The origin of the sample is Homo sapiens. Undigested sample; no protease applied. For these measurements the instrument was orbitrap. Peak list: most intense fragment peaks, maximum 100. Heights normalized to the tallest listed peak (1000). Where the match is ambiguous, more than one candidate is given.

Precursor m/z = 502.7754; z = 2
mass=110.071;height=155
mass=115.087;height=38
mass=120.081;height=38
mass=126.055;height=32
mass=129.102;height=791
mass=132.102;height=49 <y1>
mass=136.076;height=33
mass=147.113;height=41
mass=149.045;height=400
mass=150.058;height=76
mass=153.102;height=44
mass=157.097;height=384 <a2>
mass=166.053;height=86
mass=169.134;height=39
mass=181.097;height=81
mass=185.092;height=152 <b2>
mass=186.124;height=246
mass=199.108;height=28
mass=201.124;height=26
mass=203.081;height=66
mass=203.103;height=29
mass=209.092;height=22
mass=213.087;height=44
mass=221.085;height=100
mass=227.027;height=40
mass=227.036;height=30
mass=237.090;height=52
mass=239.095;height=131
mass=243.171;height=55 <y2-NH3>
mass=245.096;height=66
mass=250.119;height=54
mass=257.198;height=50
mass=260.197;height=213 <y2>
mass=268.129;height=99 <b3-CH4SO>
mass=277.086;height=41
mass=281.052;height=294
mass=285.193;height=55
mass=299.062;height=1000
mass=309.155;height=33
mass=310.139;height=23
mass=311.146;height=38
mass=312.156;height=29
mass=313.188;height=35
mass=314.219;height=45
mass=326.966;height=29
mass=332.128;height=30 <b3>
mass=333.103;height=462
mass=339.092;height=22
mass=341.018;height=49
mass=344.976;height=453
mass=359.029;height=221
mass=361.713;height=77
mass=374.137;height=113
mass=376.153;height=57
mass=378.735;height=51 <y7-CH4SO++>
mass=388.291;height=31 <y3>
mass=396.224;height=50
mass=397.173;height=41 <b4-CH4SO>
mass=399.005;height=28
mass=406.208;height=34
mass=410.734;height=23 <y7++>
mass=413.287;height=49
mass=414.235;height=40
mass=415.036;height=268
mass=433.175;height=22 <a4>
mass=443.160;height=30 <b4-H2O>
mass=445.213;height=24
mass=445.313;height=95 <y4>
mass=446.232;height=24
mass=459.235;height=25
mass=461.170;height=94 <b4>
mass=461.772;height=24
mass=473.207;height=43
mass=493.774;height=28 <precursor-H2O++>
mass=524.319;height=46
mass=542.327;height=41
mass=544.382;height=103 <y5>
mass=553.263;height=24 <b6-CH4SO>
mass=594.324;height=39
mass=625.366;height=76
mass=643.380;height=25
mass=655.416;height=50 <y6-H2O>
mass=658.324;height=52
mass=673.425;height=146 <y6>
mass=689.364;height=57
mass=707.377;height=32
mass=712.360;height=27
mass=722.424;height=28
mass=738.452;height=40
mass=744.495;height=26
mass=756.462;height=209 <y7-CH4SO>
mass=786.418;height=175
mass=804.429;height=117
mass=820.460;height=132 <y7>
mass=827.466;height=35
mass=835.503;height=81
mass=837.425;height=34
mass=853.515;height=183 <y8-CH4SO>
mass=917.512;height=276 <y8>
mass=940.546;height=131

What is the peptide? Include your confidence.
1. SPM(+15.99)EVGKKL (99%)

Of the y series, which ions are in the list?
y1, y2, y3, y4, y5, y6, y7 and y8.

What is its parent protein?
Rap guanine nucleotide exchange factor 2 (RAPGEF2, Q9Y4G8), residues 308 to 316.

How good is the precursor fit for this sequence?
By calculation the m/z is 502.7759, which means an error of -1.0 ppm.